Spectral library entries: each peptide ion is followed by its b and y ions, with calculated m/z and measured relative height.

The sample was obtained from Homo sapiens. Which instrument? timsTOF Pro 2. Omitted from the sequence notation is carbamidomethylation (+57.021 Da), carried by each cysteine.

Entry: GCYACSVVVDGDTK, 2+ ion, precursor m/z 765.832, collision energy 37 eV
218.059  880 b2;
381.123  571 b3;
420.209  547 y4;
452.160  824 b4;
535.236  626 y5;
634.304  999 y6;
733.373  460 y7;
832.441  634 y8;
919.473  943 y9;
996.428  341 b9;
1079.504  452 y10;
1150.541  619 y11

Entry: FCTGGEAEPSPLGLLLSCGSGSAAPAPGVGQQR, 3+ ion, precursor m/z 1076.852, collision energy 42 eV
303.178  265 y2;
371.204  385 y7^2+;
431.236  413 y3;
455.249  628 y9^2+;
488.258  282 y4;
569.802  215 y12^2+;
644.347  254 y6;
652.240  318 b6;
723.277  378 b7;
741.400  752 y7;
793.871  462 y17^2+;
812.437  272 y8;
850.413  399 y18^2+;
852.319  537 b8;
906.955  410 y19^2+;
909.490  999 y9;
963.497  141 y20^2+;
980.527  293 y10;
992.007  445 y21^2+;
1036.404  244 b10;
1051.564  215 y11;
1138.596  85 y12;
1189.118  371 y25^2+;
1195.618  215 y13;
1246.541  159 b12;
1282.650  71 y14;
1289.158  434 y27^2+;
1303.562  244 b13;
1339.671  290 y15;
1382.190  586 y29^2+;
1416.646  212 b14;
1461.225  275 y31^2+

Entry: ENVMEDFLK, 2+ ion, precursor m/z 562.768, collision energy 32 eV
343.161  617 b3;
407.265  471 y3;
474.202  419 b4;
522.292  513 y4;
651.335  999 y5;
782.375  601 y6;
881.444  633 y7;
995.487  330 y8

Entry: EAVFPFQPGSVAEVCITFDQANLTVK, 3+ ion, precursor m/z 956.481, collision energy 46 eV
246.181  386 y2;
300.155  642 b3;
347.229  483 y3;
447.224  405 b4;
460.313  811 y4;
518.277  666 y9^2+;
544.277  579 b5;
568.801  965 y10^2+;
574.356  946 y5;
645.393  449 y6;
691.345  459 b6;
819.404  574 b7;
819.414  241 y14^2+;
888.479  893 y8;
904.467  246 y16^2+;
916.456  372 b8;
973.478  150 b9;
1025.020  420 y19^2+;
1035.547  444 y9;
1060.510  328 b10;
1136.595  999 y10;
1159.578  381 b11;
1249.679  328 y11;
1409.709  376 y12

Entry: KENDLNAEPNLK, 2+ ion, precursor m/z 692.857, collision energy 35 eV
260.197  999 y2;
374.240  458 y3;
471.293  453 y4;
600.299  224 b5;
600.335  404 y5;
671.372  54 y6;
785.379  122 b7;
785.415  736 y7;
914.421  736 b8;
1125.517  487 b10;
1127.569  487 y10;
1256.612  171 y11

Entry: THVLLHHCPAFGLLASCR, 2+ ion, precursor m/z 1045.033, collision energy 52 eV
451.266  735 b4;
564.350  595 b5;
701.409  595 b6;
776.408  999 y7;
838.468  83 b7;
1091.567  726 y10;
1388.656  561 y12

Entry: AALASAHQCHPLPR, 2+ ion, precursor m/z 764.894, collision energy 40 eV
482.309  435 y4;
619.367  990 y5;
907.457  777 y7;
910.420  999 b9;
1044.516  814 y8;
1202.585  925 y10

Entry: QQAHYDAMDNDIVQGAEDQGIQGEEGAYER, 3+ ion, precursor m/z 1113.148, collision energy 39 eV
304.162  999 y2;
467.225  455 y3;
595.283  935 y5;
628.284  307 b5;
645.246  772 b11^2+;
668.810  440 y12^2+;
701.788  569 b12^2+;
726.323  391 y13^2+;
743.311  618 b6;
751.322  984 b13^2+;
853.369  351 y7;
854.874  391 y16^2+;
879.381  569 b16^2+;
910.390  406 y8;
918.903  371 y17^2+;
945.388  139 b8;
1001.416  430 b18^2+;
1038.449  500 y9;
1093.956  178 b20^2+;
1151.533  460 y10;
1208.554  415 y11;
1214.527  435 b22^2+;
1336.613  282 y12;
1355.580  974 y25^2+;
1402.569  267 b12;
1437.112  346 y26^2+;
1451.640  94 y13;
1501.638  232 b13

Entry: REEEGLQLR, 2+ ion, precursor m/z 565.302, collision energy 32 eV
286.151  381 b2;
415.194  325 b3;
416.262  290 y3;
544.236  306 b4;
586.367  368 y5;
601.258  493 b5;
714.342  999 b6;
715.410  215 y6;
842.400  475 b7;
844.452  240 y7;
955.484  337 b8;
973.495  737 y8